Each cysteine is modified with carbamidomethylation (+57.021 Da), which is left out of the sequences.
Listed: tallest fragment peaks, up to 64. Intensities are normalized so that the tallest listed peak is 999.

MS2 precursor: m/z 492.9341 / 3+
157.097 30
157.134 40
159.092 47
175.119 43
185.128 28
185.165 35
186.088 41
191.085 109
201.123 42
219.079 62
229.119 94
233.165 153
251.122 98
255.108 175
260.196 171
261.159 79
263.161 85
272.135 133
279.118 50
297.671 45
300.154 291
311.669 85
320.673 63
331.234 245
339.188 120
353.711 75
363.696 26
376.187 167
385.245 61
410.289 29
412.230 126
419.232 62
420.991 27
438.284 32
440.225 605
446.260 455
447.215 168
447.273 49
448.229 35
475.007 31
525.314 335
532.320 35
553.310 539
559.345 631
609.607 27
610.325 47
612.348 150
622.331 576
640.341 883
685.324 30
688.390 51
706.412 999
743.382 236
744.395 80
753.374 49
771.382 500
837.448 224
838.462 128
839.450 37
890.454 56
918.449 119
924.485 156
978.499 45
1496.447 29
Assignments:
  260.196 y2 +LK
  331.234 y3 +A
  446.260 y4 +D
  559.345 y5 +L
  706.412 y6 +F
  353.711 y6^2
  837.448 y7 +M
  419.232 y7^2
  924.485 y8 +S
  272.135 b2 +DR
  440.225 b4 +PA
  553.310 b5 +L
  640.341 b6 +S
  320.673 b6^2
  771.382 b7 +M
  918.449 b8 +F
  255.108 b2-NH3
  622.331 b6-H2O
  311.669 b6-H2O^2
  753.374 b7-H2O
  412.230 a4
  525.314 a5
  612.348 a6
  743.382 a7
  890.454 a8
  157.134 internal-AL-CO
  185.128 internal-AL
  191.085 internal-SM-CO
  201.123 internal-LS
  219.079 internal-SM
  229.119 internal-LD
  233.165 internal-FL-CO
  251.122 internal-MF-CO
  261.159 internal-FL
  279.118 internal-MF
  300.154 internal-LDA
  376.187 internal-FLD
  438.284 internal-RPAL
Best hit: DRPALSMFLDALK
Reliability: firm
Formula: C66H109N17O19S; Calculated monoisotopic mass: 1475.7806 Da; Error: -0.1 ppm; Bond coverage: 9 of 12; Source protein: Cysteine synthase (cysM, O67507); Residues: 66-78; Neutral mass: 1475.780 Da; Residues the ladder does not order: D1-R2, P3-A4, L12-K13

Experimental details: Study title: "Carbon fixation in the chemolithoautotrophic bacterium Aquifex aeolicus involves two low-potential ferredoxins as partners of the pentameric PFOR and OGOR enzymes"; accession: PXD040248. Sample species: Aquifex aeolicus. Sample conditions: strain: VF5; material: cells; medium: SME mineral medium with thiosulfate under H2/CO2; time: late exponential phase; extract: total protein extract (5% SDS), S-Trap digestion. The proteins underwent trypsin digestion. How were the spectra acquired? On Q Exactive, using HCD.